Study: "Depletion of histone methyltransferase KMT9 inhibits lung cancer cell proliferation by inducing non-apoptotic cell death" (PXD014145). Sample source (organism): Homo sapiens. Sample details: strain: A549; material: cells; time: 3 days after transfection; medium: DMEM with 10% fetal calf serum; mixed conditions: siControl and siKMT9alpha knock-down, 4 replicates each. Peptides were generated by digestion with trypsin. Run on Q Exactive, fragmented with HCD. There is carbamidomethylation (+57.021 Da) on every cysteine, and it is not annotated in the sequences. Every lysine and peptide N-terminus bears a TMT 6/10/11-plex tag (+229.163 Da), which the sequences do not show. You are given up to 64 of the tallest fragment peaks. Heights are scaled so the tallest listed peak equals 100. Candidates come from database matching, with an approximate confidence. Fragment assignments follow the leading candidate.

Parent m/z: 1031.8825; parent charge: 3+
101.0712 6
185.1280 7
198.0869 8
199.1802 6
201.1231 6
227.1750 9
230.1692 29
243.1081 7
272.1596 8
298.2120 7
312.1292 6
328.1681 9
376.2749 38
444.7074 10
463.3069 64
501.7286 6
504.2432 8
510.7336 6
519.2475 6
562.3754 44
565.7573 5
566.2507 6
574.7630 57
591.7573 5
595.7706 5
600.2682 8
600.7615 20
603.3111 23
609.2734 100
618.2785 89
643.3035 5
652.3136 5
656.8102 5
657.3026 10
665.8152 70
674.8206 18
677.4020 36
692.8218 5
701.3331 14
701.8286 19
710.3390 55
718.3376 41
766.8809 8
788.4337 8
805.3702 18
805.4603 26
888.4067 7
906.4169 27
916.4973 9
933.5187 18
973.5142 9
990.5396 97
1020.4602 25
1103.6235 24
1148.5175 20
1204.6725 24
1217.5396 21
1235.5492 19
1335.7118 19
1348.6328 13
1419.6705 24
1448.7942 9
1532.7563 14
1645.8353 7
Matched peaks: 376.2749 y1 +K; 463.3069 y2 +S; 562.3754 y3 +V; 677.4020 y4 +D; 805.4603 y5 +Q; 933.5187 y6 +Q; 990.5396 y7 +G; 1103.6235 y8 +L; 1204.6725 y9 +T; 1335.7118 y10 +M; 1448.7942 y11 +L; 504.2432 b3 +GGC; 603.3111 b4 +V; 718.3376 b5 +D; 805.3702 b6 +S; 906.4169 b7 +T; 1020.4602 b8 +N; 1148.5175 b9 +Q; 1235.5492 b10 +S; 1348.6328 b11 +L; 1419.6705 b12 +A; 1532.7563 b13 +L; 1645.8353 b14 +L; 788.4337 y5-17; 916.4973 y6-17; 973.5142 y7-17; 888.4067 b7-18; 1217.5396 b10-18; 185.1280 LA internal; 199.1802 LL-28 internal; 201.1231 SL internal; 227.1750 LL internal; 243.1081 NQ internal; 272.1596 SLA internal; 298.2120 LAL internal; 101.0712 imm Q; 230.1692 cleaved tag
Top candidate: GGCVDSTNQSLALLLMTLGQQDVSK 0.99
PTMs: only the fixed ones | Calculated mass: 3092.6252 Da | Explained intensity: 58% | Backbone bonds with an ion: 22 of 24 | Protein match: RNA 3'-terminal phosphate cyclase-like protein (RCL1, Q9Y2P8) | Residues: 290-314 | Organism: Homo sapiens | Order not fixed by the main ion series: G1-C3